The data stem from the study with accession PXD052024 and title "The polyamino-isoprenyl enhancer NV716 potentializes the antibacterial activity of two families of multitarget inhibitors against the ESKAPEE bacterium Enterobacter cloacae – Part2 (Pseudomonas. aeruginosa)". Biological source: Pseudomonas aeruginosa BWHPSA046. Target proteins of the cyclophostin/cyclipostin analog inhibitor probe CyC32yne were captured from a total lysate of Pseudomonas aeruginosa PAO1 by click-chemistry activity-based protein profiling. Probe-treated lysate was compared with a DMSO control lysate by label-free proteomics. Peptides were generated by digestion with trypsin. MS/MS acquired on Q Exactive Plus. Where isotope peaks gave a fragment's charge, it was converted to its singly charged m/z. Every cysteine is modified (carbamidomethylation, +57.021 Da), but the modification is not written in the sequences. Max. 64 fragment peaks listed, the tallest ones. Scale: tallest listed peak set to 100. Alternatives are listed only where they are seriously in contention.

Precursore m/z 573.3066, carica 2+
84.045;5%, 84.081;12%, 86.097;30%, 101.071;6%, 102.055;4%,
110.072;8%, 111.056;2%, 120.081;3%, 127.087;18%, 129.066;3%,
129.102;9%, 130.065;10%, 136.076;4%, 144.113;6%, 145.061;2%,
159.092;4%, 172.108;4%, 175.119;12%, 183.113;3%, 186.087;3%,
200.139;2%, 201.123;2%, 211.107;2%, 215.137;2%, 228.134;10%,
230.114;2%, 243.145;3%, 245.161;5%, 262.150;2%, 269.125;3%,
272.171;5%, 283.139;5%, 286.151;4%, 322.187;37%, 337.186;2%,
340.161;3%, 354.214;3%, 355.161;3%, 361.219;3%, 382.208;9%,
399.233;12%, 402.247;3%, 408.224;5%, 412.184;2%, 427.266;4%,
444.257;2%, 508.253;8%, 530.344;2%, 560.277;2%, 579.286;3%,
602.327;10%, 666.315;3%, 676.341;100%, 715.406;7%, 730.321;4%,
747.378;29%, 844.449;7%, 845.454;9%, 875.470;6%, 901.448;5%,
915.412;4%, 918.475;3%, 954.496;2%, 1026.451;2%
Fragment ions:
| m/z | ion |
|---|---|
| 175.12 | y(1) |
| 322.19 | y(2) |
| 508.25 | y(4) |
| 579.29 | y(5) |
| 676.34 | y(6) |
| 747.38 | y(7) |
| 918.48 | y(8) |
| 228.13 | b(2) |
| 399.23 | b(3) |
| 901.45 | y(8)-NH3 |
| 211.11 | b(2)-NH3 |
| 382.21 | b(3)-NH3 |
| 200.14 | a(2) |
| 243.15 | internal-K(carb)A |
| 286.15 | internal-NK(carb) |
| 355.16 | internal-PAAD |
| 86.10 | Imm-L/I |
| 120.08 | Imm-F |
Likeliest peptide: LNK(carb)APAADFR - 90%
Precursor mass error: -0.2 ppm
Backbone bonds with an ion: 7 of 9
Order not fixed by the main ion series: L1-N2, A7-D8